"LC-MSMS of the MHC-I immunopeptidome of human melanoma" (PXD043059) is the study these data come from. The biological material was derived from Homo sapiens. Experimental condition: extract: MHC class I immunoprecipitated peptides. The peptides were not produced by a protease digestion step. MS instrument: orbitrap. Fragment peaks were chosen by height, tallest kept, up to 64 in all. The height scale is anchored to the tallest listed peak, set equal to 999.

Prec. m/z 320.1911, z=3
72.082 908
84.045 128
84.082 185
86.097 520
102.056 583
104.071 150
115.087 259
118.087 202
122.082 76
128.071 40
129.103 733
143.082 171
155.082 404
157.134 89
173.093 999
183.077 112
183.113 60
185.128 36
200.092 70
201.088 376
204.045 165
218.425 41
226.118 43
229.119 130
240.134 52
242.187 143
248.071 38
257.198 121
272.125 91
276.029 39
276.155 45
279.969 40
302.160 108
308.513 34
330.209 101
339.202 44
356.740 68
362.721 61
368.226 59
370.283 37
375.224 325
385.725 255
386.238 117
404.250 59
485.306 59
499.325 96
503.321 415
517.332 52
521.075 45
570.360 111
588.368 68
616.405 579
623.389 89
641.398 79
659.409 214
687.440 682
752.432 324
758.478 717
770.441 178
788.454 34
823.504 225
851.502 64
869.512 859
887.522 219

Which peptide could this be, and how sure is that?
AEAALKKEV
Estimated confidence: confident, 99%
Other candidates: nothing close

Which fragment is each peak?
a2+ at 173.093, V immonium at 72.082, y8-H2O+ at 869.512, y7+ at 758.478, y6+ at 687.440, E immonium at 102.056, y5+ at 616.405, L/I immonium at 86.097, y4+ at 503.321, b2+ at 201.088, y3+ at 375.224, int(AA-CO) at 115.087, y8+ at 887.522, y1+ at 118.087, K-NH3 immonium at 84.082, int(AA) at 143.082, int(LK) at 242.187, y2-H2O+ at 229.119, E-H2O immonium at 84.045, int(KK) at 257.198, int(KKE) at 386.238, b2-H2O+ at 183.077, int(LKKE) at 499.325, b3+ at 272.125, int(AL-CO) at 157.134, y4-H2O+ at 485.306, int(LKK) at 370.283, int(AL) at 185.128

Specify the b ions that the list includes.
b2 and b3.

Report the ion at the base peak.
The peak at m/z 173.093 is assigned to a2+, which represents the first 2 residues (AE), charge 1+, minus CO.

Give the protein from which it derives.
THUMP domain-containing protein 1 (THUMPD1, Q9NXG2), residues 95 to 103.